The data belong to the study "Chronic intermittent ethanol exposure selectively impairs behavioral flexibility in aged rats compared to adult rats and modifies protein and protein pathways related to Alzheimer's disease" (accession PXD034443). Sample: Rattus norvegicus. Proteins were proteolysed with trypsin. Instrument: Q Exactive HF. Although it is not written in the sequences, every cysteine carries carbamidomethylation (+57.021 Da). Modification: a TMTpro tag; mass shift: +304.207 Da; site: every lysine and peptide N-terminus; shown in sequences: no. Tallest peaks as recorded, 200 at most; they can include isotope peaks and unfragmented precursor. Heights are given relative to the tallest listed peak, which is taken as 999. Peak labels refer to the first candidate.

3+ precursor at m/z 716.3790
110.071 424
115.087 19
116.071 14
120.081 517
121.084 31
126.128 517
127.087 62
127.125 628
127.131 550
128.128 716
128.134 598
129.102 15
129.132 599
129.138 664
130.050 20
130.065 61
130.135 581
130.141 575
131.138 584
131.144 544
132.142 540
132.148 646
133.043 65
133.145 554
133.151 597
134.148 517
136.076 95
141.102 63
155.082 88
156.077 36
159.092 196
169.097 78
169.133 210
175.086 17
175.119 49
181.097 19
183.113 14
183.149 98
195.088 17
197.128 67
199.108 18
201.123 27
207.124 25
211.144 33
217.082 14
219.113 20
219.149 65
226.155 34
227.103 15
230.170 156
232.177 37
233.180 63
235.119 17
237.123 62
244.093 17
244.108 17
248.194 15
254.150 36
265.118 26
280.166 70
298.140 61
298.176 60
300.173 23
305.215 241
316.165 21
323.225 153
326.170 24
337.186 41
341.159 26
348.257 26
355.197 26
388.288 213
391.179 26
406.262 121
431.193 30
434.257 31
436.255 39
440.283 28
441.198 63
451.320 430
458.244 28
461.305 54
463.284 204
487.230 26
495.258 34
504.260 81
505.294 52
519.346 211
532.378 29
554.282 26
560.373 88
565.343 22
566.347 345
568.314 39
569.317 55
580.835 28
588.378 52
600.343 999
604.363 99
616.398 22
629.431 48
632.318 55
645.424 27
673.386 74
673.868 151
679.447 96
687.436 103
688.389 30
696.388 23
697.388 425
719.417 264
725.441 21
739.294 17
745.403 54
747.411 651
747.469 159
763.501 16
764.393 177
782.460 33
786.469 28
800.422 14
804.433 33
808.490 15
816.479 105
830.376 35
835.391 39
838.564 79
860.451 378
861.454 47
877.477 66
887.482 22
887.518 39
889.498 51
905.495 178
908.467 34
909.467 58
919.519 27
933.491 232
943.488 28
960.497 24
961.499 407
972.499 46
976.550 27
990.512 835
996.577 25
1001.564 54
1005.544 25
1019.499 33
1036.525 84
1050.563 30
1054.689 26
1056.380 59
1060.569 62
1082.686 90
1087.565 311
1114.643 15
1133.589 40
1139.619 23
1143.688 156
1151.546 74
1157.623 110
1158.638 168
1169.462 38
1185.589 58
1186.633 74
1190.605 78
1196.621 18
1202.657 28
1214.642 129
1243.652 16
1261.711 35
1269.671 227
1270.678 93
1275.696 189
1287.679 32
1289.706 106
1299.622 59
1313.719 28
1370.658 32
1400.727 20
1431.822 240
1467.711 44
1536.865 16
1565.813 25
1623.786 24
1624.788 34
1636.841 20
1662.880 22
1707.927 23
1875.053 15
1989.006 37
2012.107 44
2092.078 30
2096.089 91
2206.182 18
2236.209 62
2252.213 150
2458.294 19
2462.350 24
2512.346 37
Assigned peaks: y1 at 451.320; y2 at 566.347; y3 at 697.388; y4 at 860.451; y5 at 961.499; y6 at 1060.569; y7 at 1157.623; y8 at 1214.642; y9 at 1400.727; b1 at 406.262; b2 at 463.284; b3 at 600.343; b4 at 747.411; b5 at 933.491; b6 at 990.512; b7 at 1087.565; b8 at 1186.633; b9 at 1287.679; y5-H2O at 943.488; y7-H2O at 1139.619; y8-H2O at 1196.621; b5-H2O 2+ at 458.244; b6-H2O at 972.499; b9-H2O at 1269.671; a4 at 719.417; a5 at 905.495; a8 at 1158.638; internal-GP-CO at 127.087; internal-GP at 155.082; internal-PV-CO at 169.133; internal-VT-H2O at 183.113; internal-GH at 195.088; internal-PV at 197.128; internal-VT at 201.123; internal-TY-CO at 237.123; internal-WG at 244.108; internal-GPV at 254.150; internal-TY at 265.118; internal-PVT-H2O at 280.166; internal-PVT at 298.176; internal-WGP at 341.159; internal-GPVT at 355.197; internal-FWG at 391.179; imm. H at 110.071; imm. F at 120.081; imm. Y at 136.076; imm. W at 159.092; tag ion at 305.215; reporter at 126.128; reporter at 127.125; reporter at 127.131; reporter at 128.128; reporter at 128.134; reporter at 129.132; reporter at 129.138; reporter at 130.135; reporter at 130.141; reporter at 131.138; reporter at 131.144; reporter at 132.142; reporter at 132.148; reporter at 133.145; reporter at 133.151; reporter at 134.148; imm. F isotope at 121.084; y4 isotope at 861.454; b9-H2O isotope at 1270.678
Ranking:
  TGHFWGPVTYMDK, 0.99
PTMs: only the fixed ones
Error: -0.7 ppm
Intensity explained: 73%
Cleavages seen: 12 of 12
From protein: Solute carrier family 25 member 25 (Slc25a25, A0A8I6GFE3)
Location: 161-173
Species: Rattus norvegicus
Precursor neutral mass: 2146.115 Da
Residues whose order the peaks leave open: none